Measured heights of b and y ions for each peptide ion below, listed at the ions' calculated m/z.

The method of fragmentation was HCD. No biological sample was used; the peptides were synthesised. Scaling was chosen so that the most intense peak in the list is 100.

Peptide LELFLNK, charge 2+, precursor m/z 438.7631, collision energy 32
147.113 11 y1
243.134 74 b2
261.156 100 y2
356.218 6 b3
374.240 50 y3
503.286 3 b4
521.308 38 y4
634.392 68 y5
763.435 29 y6

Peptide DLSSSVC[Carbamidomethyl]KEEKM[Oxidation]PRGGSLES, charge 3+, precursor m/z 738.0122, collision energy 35
106.050 77 y1
229.118 100 b2
235.092 7 y2
316.150 25 b3
403.182 1 b4
490.214 3 b5
539.271 1 y10++
589.283 1 b6
603.793 2 y11++
705.353 3 y7
732.362 6 y13++
802.405 39 y8
812.377 11 y14++
832.393 4 b14++
861.911 16 y15++
905.427 9 y16++
932.930 8 b17++
948.943 17 y17++
949.441 22 y9
989.472 12 b18++
992.459 32 y18++
1006.451 3 b9
1053.993 7 b19++
1077.536 4 y10
1135.494 3 b10
1206.578 3 y11
1335.621 2 y12

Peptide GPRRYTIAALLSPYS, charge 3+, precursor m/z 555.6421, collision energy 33
106.050 12 y1
269.113 4 y2
366.166 14 y3
453.198 2 y4
458.262 2 b8++
493.780 16 b9++
550.322 46 b10++
566.282 5 y5
606.864 37 b11++
650.380 100 b12++
698.907 2 b13++
780.438 8 b14++

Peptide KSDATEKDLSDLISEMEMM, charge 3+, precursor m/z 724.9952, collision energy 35
150.058 100 y1
216.134 3 b2
281.099 58 y2
331.161 6 b3
402.198 4 b4
410.141 2 y3
494.751 1 b9++
503.246 5 b5
538.267 2 b10++
595.780 20 b11++
632.289 11 b6
652.322 39 b12++
708.864 19 b13++
752.380 10 b14++
816.902 29 b15++
875.411 5 b8
882.422 13 b16++
946.943 11 b17++
988.495 5 b9
1075.527 3 b10
1190.554 5 b11
1303.638 5 b12
1416.722 3 b13

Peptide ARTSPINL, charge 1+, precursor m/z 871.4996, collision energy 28
228.146 22 b2
246.145 11 y2
329.193 26 b3
416.225 37 b4
456.282 100 y4
543.314 15 y5
626.362 11 b6
644.361 11 y6
740.405 56 b7

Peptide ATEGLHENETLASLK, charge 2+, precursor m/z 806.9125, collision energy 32
147.113 77 y1
173.092 22 b2
260.197 46 y2
302.135 2 b3
347.229 75 y3
359.156 28 b4
418.266 47 y4
472.240 10 b5
491.217 4 b9++
531.350 12 y5
541.741 13 b10++
571.296 100 y10++
598.283 12 b11++
609.299 35 b6
627.838 11 y11++
632.398 17 y6
633.802 3 b12++
656.349 45 y12++
677.318 4 b13++
720.870 26 y13++
738.342 26 b7
761.440 10 y7
771.394 19 y14++
852.385 12 b8
875.483 37 y8
981.427 20 b9
1004.526 56 y9
1082.475 28 b10
1141.585 70 y10
1195.559 20 b11
1254.669 5 y11
1266.596 20 b12
1311.690 11 y12
1353.628 16 b13
1440.733 4 y13
1466.712 5 b14

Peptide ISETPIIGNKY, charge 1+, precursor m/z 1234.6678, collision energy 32
310.176 13 y2
330.166 7 b3
424.219 8 y3
431.214 29 b4
481.241 36 y4
528.266 44 b5
594.325 64 y5
641.350 43 b6
754.435 17 b7
804.461 100 y7
811.456 5 b8
905.509 17 y8
925.499 5 b9
1053.594 4 b10
1121.584 8 y10

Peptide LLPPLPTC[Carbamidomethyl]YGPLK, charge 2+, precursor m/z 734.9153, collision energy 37
147.113 27 y1
227.175 8 b2
260.197 3 y2
357.250 17 y3
414.271 21 y4
468.236 34 y8++
524.778 3 y9++
573.305 7 y10++
577.334 11 y5
621.831 63 y11++
737.365 12 y6
838.413 13 y7
935.466 100 y8
1048.550 13 y9
1145.602 28 y10
1242.655 13 y11

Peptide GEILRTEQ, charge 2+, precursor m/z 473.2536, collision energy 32
147.076 20 y1
187.071 33 b2
300.155 11 b3
380.222 3 y6++
533.268 38 y4
569.341 8 b5
646.352 100 y5
670.388 3 b6
759.436 76 y6
799.431 15 b7

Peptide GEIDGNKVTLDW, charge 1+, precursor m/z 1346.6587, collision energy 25
415.182 5 b4
472.204 1 b5
586.247 10 b6
714.342 20 b7
761.419 13 y6
813.410 100 b8
875.462 4 y7
914.458 33 b9
932.484 26 y8
1027.542 55 b10
1047.510 7 y9
1142.569 78 b11
1160.595 12 y10

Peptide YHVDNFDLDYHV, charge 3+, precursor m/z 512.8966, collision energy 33
118.086 4 y1
255.145 86 y2
258.116 3 b4++
301.130 100 b2
315.138 2 b5++
323.663 6 y5++
388.672 3 b6++
400.198 42 b3
418.208 50 y3
515.225 27 b4
533.235 58 y4
629.268 84 b5
646.320 49 y5
761.346 34 y6
776.336 16 b6
891.363 21 b7